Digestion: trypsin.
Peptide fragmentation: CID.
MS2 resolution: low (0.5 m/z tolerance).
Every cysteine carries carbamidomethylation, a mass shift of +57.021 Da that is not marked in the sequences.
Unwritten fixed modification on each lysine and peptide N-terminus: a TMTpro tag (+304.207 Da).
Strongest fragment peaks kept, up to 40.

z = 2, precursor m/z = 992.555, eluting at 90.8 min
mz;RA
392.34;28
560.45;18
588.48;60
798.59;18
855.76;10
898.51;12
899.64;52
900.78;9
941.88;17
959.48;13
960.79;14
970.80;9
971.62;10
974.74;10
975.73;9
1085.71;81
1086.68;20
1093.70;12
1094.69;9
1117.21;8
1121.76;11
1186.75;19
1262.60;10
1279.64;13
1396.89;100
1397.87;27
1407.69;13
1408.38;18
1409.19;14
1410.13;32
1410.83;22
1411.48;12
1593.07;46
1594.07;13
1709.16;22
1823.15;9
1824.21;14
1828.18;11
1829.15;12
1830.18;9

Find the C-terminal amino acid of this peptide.
R = arginine.

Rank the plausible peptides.
#1 SPVPLTPPGCVALDTR (confidence 0.99)

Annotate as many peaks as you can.
y10: 1085.71
y11: 1186.75
y13: 1396.89
y15: 1593.07
b1: 392.34
b3: 588.48
b5: 798.59
b6: 899.64
b8: 1093.70
b11: 1410.13
b14: 1709.16
y9-NH3: 971.62
a3: 560.45
b6 isotope: 900.78
y10 isotope: 1086.68
b8 isotope: 1094.69
y13 isotope: 1397.87

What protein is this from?
Mpv17-like protein 2 (MPV17L2, Q567V2), residues 189 to 204.

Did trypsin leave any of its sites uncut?
No.

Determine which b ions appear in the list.
b1, b3, b5, b6, b8, b11 and b14.